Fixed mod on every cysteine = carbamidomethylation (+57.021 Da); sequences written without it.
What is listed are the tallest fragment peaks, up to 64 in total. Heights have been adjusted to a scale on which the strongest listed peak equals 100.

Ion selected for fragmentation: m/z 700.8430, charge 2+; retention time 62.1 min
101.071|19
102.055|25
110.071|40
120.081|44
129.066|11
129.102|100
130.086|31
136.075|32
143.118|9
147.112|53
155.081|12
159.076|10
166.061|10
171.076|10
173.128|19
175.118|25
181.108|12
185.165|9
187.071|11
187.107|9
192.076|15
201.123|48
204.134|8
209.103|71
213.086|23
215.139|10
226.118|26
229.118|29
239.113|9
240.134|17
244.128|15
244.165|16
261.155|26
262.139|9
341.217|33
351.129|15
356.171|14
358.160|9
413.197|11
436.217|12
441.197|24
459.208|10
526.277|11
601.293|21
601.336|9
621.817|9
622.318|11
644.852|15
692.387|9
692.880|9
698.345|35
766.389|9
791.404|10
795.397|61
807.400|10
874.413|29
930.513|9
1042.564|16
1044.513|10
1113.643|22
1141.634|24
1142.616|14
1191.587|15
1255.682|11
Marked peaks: {"147.112": "y1 +K", "262.139": "y2 +D", "601.293": "y5 +PQN", "698.345": "y6 +P", "795.397": "y7 +P", "229.118": "b2 +DL", "358.160": "b3 +E", "459.208": "b4 +T", "129.102": "y1-H2O", "130.086": "y1-NH3", "244.128": "y2-H2O", "441.197": "b4-H2O", "201.123": "a2", "101.071": "Q immonium", "102.055": "E immonium", "120.081": "F immonium"}
Possible peptides:
* DLETFPPPQNDK	0.90
Monoisotopic mass: 1399.6620 Da; Precursor mass error: +6.8 ppm; Intensity explained: 41%; Protein match: Diaphanous related formin 1 (DIAPH1, A0A671UCZ0); Location: 970-981; Species: Sparus aurata; Stretches of unproven order: D1-L2, P8-N10

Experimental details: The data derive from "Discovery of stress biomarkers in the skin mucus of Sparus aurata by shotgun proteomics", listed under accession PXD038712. Source species: Sparus aurata. Sample details: material: skin mucus; treatment: hypoxia. The digestion used trypsin. Recorded on Q Exactive.